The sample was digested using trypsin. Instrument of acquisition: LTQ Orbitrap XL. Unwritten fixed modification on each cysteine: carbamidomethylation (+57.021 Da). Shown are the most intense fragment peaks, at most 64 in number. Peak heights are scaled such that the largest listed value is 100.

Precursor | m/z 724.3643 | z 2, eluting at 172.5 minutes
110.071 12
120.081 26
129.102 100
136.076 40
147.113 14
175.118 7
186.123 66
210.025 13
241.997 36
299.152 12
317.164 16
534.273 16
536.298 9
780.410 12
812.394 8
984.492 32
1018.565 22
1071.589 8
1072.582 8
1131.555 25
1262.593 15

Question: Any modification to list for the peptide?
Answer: Modifications to report: none.

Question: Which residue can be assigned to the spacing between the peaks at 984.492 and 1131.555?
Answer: The peaks are 147.063 apart, matching phenylalanine (F) with residue mass 147.068.

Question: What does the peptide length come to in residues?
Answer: Peptide length = 13 residues.

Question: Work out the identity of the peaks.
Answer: immonium F 120.081; y1-H2O 129.102; y1 147.113; b2 186.123; b3-H2O 299.152; b3 317.164; y5 534.273; y7 780.410; y9 984.492; y10 1131.555; y11 1262.593

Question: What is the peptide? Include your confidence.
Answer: {"GKMFGFFVGQAMK": "99%"}